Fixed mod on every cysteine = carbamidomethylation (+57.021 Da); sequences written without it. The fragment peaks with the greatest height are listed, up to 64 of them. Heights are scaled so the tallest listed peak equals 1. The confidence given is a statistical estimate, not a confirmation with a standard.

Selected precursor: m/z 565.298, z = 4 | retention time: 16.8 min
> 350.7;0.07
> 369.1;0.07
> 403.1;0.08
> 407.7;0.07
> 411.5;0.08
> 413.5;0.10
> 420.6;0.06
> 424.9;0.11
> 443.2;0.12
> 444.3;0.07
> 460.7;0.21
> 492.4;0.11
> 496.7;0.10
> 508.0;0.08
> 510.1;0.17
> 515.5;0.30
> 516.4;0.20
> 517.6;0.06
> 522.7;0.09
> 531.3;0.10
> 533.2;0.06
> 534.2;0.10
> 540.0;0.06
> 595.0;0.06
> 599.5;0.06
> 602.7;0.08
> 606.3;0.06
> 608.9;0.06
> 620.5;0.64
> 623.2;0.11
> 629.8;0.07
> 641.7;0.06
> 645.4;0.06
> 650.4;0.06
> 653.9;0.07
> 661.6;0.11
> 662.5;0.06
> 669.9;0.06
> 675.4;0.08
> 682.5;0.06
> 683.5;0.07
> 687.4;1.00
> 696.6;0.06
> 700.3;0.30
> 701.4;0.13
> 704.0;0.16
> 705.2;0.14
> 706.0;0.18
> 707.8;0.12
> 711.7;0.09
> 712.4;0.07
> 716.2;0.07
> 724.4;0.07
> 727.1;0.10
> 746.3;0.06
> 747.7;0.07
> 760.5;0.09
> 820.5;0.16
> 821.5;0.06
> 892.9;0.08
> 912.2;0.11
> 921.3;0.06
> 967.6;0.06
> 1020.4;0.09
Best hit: AQHVFQ(deam)HAVPQEGKPITNQK
Probability correct: 60%
Alternatives: AQ(deam)HVFQHAVPQEGKPITNQK 30%
Taxon: Homo sapiens
Precursor neutral mass: 2257.163 Da
What each peak is, assuming the first:
700.3 → y6
508.0 → y9 2+
620.5 → y11 2+
669.9 → y12 2+
912.2 → y16 2+
712.4 → b6
460.7 → b8 2+
623.2 → b11 2+
682.5 → y6-H2O
687.4 → b12 2+ or y18 3+
701.4 → y6 iso1

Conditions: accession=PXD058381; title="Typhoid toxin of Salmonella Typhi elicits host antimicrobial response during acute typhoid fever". Taxon: Homo sapiens. Experimental condition: material: blood plasma, immunodepleted of 14 abundant proteins. The protease here was trypsin. Instrument = LTQ Orbitrap Elite; fragmentation = CID. Fragment tolerance: 0.5 m/z.